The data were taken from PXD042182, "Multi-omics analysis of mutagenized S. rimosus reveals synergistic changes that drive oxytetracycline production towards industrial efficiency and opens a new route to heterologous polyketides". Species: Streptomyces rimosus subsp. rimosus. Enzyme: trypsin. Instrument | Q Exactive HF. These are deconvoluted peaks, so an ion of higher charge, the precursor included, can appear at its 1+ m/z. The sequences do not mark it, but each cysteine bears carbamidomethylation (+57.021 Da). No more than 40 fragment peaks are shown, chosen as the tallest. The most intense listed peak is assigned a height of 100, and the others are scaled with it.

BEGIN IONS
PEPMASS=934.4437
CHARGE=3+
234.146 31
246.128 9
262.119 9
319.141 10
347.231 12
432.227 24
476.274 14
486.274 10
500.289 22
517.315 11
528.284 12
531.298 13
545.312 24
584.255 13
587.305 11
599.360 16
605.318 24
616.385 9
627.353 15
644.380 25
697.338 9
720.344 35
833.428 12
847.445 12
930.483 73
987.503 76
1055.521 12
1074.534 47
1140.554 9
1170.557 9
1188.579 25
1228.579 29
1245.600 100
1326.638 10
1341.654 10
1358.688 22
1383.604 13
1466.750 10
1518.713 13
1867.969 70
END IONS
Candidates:
1. LGFNLVGYGCTTCIGNSGPLDEEISK, probability 99%
Modified residues: only the fixed ones | Chemical formula: C120H189N31O42S2 | Calculated mass: 2800.3048 Da | Precursor error: +1.6 ppm | Matched intensity: 77% | Bond coverage: 16 of 25 | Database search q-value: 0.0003 | Source protein: Aconitate hydratase (acnA, A0ABY3YWV9) | Residues: 504-529 | Species: Streptomyces rimosus
Labelled peaks:
y(12) 1245.60
y(9) 987.50
y(8) 930.48
y(10) 1074.53
y(6) 720.34
y(2) 234.15
y(12)-NH3 1228.58
y(11) 1188.58
b(6) 644.38
y(5) 605.32
b(5) 545.31
b(4) 432.23
y(13) 1358.69
b(6)-NH3 627.35
y(4) 476.27
y(14) 1518.71
PLDEE internal 584.26
y(7) 833.43
b(8)-NH3 847.45
y(3) 347.23
b(5)-NH3 528.28
a(5) 517.32
y(5)-H2O 587.31
GFN internal 319.14
y(13)-NH3 1341.65
FN internal 262.12
a(6) 616.39